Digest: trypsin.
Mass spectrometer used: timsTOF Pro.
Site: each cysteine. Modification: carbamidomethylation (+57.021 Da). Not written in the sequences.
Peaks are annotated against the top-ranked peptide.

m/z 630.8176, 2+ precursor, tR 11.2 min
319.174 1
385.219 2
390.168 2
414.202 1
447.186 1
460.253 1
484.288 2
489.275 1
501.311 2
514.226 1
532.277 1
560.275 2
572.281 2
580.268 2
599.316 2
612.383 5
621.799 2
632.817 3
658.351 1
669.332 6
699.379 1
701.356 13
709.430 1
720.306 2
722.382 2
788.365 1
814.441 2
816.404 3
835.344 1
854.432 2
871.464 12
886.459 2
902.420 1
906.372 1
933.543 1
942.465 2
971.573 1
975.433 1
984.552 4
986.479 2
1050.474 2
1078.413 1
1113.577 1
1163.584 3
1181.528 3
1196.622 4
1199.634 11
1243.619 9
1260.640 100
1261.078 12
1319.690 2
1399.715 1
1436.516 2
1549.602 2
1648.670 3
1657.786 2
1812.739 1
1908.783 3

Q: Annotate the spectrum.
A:
y4: 489.275
y6: 701.356
y7: 814.441
y8: 871.464
y9: 984.552
y10: 1113.577
b3: 390.168
b4: 447.186
b5: 560.275
y8-NH3: 854.432
a5: 532.277
parent-H2O²⁺: 621.799

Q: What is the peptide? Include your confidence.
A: M(+15.99)EIGLPDEKGR
Reliability: 99%

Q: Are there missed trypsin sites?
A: Cleavage was missed after K9, for a total of 1.

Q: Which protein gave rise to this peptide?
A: Vesicle-fusing ATPase (Nsf, P46460), residues 393 to 403.

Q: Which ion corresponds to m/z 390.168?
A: The signal at m/z 390.168 corresponds to b3, namely the first 3 residues (MEI), charge 1+.